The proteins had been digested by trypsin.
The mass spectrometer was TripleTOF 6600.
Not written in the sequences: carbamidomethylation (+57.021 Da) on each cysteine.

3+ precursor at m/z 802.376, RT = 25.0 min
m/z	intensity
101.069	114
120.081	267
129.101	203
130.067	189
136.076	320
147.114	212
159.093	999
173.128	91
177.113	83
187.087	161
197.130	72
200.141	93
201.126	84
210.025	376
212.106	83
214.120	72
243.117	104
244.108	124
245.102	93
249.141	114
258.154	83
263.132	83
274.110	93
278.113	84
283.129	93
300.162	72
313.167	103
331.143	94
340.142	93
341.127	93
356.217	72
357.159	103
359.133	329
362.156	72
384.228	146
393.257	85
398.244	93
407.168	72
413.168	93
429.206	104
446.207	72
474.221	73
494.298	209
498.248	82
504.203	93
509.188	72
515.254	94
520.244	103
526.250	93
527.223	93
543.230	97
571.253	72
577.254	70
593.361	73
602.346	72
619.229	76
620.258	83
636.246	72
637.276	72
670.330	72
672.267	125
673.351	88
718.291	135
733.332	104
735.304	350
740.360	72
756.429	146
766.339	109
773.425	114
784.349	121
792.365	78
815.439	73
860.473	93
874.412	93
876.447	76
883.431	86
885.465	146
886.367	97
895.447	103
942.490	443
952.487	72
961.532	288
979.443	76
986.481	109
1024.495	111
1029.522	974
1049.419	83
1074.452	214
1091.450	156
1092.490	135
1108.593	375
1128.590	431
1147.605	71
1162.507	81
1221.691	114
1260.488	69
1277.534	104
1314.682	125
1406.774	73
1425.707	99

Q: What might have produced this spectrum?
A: {"DGWYNVGGNQWVSGEYVTFVK": "firm"}

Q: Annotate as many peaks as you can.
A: 147.11 (y1), 393.26 (y3), 197.13 (y3 2+), 494.30 (y4), 593.36 (y5), 756.43 (y6), 885.47 (y7), 942.49 (y8), 1029.52 (y9), 1128.59 (y10), 1314.68 (y11), 359.13 (b3), 636.25 (b5), 735.30 (b6), 1091.45 (b10), 1277.53 (b11), 129.10 (y1-H2O), 1425.71 (y12-NH3), 876.45 (y16-H2O 2+), 341.13 (b3-H2O), 718.29 (b6-NH3), 1260.49 (b11-NH3), 331.14 (a3), 214.12 (internal NV), 244.11 (internal GW), 278.11 (internal YN), 407.17 (internal GWY), 120.08 (immonium F), 136.08 (immonium Y), 159.09 (immonium W)

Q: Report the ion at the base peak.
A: Peak m/z 159.093 -> immonium W: the immonium ion of tryptophan.

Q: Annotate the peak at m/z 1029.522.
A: The peak at m/z 1029.522 comes from y9, that is, the last 9 residues (SGEYVTFVK), charge 1+.